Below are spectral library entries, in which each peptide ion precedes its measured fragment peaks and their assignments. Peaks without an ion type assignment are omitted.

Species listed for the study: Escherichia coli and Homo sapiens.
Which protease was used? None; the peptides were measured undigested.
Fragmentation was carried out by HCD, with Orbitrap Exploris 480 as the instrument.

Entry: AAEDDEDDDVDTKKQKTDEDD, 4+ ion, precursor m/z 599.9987
115.086(100) a2+;134.045(29) y1+;143.082(87) b2+;231.061(35) y2-H2O+;249.071(18) y2+;
272.125(13) b3+;360.104(28) y3-H2O+;387.155(12) b4+;475.130(12) y4-H2O+;502.176(12) b5+;
594.182(14) y5+;595.294(20) y10-H2O++;604.296(27) y10++;652.799(19) y11-H2O++;661.809(82) y11++;
702.326(15) y12-H2O++;711.338(49) y12++;722.280(15) y6+;759.852(24) y13-H2O++;768.850(45) y13++;
817.365(39) y14-H2O++;826.373(54) y14++;850.348(15) y7+;874.886(26) y15-H2O++;883.885(70) y15++;
939.402(43) y16-H2O++;948.403(25) y16++;976.292(12) b9+;978.440(20) y8+;996.918(15) y17-H2O++;
1005.917(17) y17++;1063.438(26) y18++
Posterior probability: 99%